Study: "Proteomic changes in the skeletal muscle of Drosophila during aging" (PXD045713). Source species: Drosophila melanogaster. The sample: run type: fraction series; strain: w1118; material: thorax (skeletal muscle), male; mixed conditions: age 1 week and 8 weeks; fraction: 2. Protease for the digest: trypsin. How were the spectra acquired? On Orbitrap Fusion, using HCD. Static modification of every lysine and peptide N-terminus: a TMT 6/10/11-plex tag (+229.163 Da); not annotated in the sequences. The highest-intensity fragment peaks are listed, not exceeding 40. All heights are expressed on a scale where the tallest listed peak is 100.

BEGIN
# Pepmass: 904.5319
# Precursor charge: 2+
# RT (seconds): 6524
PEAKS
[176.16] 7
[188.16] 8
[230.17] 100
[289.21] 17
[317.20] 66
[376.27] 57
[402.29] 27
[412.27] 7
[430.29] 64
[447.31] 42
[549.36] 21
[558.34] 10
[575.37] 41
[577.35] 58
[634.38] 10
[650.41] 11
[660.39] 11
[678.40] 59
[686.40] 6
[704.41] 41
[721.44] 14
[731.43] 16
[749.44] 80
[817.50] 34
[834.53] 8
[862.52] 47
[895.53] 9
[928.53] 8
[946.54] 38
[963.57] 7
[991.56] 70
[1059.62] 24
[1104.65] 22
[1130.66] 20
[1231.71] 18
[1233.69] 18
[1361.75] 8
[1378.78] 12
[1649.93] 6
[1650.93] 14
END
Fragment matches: {"y1": 376.27, "y2": 447.31, "y3": 575.37, "y4": 704.41, "y5": 817.50, "y6": 946.54, "y7": 1059.62, "y8": 1130.66, "y9": 1231.71, "y10": 1378.78, "b1": 317.20, "b2": 430.29, "b3": 577.35, "b4": 678.40, "b5": 749.44, "b6": 862.52, "b7": 991.56, "b8": 1104.65, "b9": 1233.69, "b10": 1361.75, "y3-NH3": 558.34, "y4-H2O": 686.40, "y6-H2O": 928.53, "b2-H2O": 412.27, "b4-H2O": 660.39, "b5-H2O": 731.43, "a1": 289.21, "a2": 402.29, "a3": 549.36, "a4": 650.41, "a5": 721.44, "a6": 834.53, "a7": 963.57, "prec-H2O^2": 895.53, "tag ion": 230.17}
Proposed sequence: SLFTAIEIEQAK
Chance of being right: 99%
PTMs: only the fixed ones; Formula: C77[13C]8H140N16[15N]2O24; Bond coverage: 11 of 11; Source protein: 4-hydroxyphenylpyruvate dioxygenase (Hpd, Q9VPF3); Location: 365-376; Precursor neutral mass: 1807.049 Da